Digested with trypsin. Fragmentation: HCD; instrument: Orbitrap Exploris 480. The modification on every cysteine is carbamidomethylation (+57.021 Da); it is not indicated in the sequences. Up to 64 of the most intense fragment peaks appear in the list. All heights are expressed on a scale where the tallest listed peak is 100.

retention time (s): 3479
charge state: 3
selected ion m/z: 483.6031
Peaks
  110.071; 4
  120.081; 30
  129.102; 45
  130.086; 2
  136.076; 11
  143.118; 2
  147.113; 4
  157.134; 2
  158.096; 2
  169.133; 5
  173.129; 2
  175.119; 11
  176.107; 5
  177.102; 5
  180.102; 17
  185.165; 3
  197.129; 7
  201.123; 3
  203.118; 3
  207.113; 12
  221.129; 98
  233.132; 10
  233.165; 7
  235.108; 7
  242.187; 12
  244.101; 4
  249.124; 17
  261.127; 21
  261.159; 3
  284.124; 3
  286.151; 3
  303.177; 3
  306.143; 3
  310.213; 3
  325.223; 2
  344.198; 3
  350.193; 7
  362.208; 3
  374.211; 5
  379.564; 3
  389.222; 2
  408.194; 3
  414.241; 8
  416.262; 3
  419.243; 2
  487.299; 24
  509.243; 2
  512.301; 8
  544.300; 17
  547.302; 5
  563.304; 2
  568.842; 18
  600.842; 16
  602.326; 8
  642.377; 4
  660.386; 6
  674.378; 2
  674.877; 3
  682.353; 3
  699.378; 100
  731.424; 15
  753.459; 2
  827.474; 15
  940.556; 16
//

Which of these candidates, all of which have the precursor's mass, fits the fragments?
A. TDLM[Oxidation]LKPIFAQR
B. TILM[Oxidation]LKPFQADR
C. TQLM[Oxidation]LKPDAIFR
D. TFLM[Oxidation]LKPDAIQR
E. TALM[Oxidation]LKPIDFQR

D; TFLM[Oxidation]LKPDAIQR.

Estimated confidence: 99%
What each peak is: 175.119: y1, 303.177: y2, 416.262: y3, 487.299: y4, 602.326: y5, 699.378: y6, 350.193: y6++, 827.474: y7, 414.241: y7++, 940.556: y8, 544.300: y9++, 600.842: y10++, 674.378: y11++, 249.124: b2, 362.208: b3, 509.243: b4, 286.151: y2-NH3, 682.353: y6-NH3, 512.301: y9-CH4SO++, 568.842: y10-CH4SO++, 642.377: y11-CH4SO++, 344.198: b3-H2O, 221.129: a2, 233.132: internal LM[Oxidation]-CO, 233.165: internal FL-CO, 242.187: internal LK, 261.127: internal LM[Oxidation], 261.159: internal FL, 284.124: internal PDA, 374.211: internal LM[Oxidation]L, 389.222: internal M[Oxidation]LK, 408.194: internal FLM[Oxidation], 120.081: imm. F, 674.877: y11++ isotope
Probable second peptide in the scan: AYALQLMR (2+), giving 235.108: b2, 306.143: b3, 419.243: y3, 547.302: y4, 660.386: y5, 731.424: y6